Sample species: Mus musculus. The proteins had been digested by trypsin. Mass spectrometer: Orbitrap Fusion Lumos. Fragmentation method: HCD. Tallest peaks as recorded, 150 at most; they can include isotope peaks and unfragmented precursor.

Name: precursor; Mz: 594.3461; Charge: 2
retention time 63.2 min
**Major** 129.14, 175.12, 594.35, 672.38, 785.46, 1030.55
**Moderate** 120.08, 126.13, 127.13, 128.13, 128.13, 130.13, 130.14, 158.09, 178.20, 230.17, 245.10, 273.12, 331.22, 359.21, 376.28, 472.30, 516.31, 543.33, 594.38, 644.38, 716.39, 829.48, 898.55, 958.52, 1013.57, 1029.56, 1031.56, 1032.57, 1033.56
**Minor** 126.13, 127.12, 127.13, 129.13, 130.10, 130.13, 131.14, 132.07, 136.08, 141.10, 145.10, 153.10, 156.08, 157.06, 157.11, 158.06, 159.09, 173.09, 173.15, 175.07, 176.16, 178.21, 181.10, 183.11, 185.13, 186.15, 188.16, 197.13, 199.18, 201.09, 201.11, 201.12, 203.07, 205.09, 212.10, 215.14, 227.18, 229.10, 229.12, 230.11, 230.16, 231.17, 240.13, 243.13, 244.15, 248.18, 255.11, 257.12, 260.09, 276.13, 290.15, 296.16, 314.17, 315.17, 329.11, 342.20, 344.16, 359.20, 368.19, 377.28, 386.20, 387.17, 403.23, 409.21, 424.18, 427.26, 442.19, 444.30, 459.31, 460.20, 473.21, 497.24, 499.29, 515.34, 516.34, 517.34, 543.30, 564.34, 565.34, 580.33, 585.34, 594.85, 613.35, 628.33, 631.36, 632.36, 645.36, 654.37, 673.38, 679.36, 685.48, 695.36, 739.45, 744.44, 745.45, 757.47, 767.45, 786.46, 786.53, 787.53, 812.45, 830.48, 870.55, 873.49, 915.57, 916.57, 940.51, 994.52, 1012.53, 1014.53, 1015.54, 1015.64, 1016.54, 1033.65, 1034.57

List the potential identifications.
1. [TMT6plex]-ELAELLDR - confident

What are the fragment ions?
ion	m/z
reporter	126.13
reporter	126.13
reporter	127.12
reporter	127.13
reporter	127.13
reporter	128.13
reporter	128.13
reporter	129.13
reporter	129.14
reporter	130.13
reporter	130.13
reporter	130.14
reporter	131.14
y1-H2O	157.11
y1-NH3	158.09
internal-AE-CO	173.09
y1	175.12
internal-LA	185.13
internal-LL-CO	199.18
internal-AE	201.09
internal-LD-CO	201.12
internal-EL-CO	215.14
internal-LL	227.18
internal-LD	229.12
whole tag	230.17
whole tag M+1	231.17
internal-EL	243.13
y2-NH3	273.12
y2	290.15
internal-LAE-H2O	296.16
internal-LAE	314.17
a1	331.22
internal-LLD	342.20
b1	359.21
y3-NH3	386.20
y3	403.23
internal-LAEL	427.26
a2	444.30
b2	472.30
y4-NH3	499.29
a3	515.34
y4	516.31
b3	543.33
prec-H2O^2	585.34
prec^2	594.35
prec^2 M+1	594.85
y5-NH3	628.33
a4	644.38
y5	645.36
b4-H2O	654.37
b4	672.38
b4 M+1	673.38
y6	716.39
a5	757.47
b5-H2O	767.45
b5	785.46
b5 M+1	786.46
y7-NH3	812.45
y7	829.48
y7 M+1	830.48
a6	870.55
b6	898.55
b7	1013.57